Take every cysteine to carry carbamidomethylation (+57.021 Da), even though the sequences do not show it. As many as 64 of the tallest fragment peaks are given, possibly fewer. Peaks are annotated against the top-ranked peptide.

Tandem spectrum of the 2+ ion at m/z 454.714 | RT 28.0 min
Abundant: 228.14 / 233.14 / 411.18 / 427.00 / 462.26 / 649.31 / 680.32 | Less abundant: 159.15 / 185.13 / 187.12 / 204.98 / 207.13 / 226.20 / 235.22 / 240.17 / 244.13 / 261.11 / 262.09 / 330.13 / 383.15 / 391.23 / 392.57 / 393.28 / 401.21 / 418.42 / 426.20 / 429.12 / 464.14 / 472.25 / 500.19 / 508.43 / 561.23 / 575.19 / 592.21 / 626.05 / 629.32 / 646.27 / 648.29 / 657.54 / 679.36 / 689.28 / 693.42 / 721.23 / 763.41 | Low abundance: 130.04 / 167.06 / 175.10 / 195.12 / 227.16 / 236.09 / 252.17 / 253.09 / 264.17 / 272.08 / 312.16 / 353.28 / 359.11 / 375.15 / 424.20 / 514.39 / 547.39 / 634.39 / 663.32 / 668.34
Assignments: 462.26 y4, 233.14 a2, 262.09 y2, 244.13 y2-H2O or b2-NH3, 391.23 y3, 261.11 b2, 500.19 b5-H2O, 429.12 b4-H2O, 629.32 b6-H2O, 648.29 y6, 330.13 b3-H2O, 561.23 y5, 175.10 y1
Suggested sequence: EMSVAESR - 99%
Modified residues: none; Elemental formula: C35H61N11O15S; Matched intensity: 24%; Bond coverage: 6 of 7; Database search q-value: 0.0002

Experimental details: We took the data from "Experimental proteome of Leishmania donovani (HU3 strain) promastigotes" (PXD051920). The sample material stems from Leishmania donovani. Mid-log promastigotes lysed in SDS/urea buffer; S-Trap trypsin digestion or short-run SDS-PAGE in-gel digestion with trypsin or chymotrypsin; C18 desalting; nanoLC (180 min gradient, C18) on LTQ-Orbitrap Velos Pro, top-20 DDA with dynamic exclusion. Experimental condition: strain: HU3; material: promastigote cells; time: mid-logarithmic growth phase; medium: RPMI with 10% fetal bovine serum and hemin. The protein sample was treated with trypsin for digestion. Tandem mass spectra were obtained on LTQ Orbitrap Velos. Expect fragment mass errors of up to 0.5 m/z.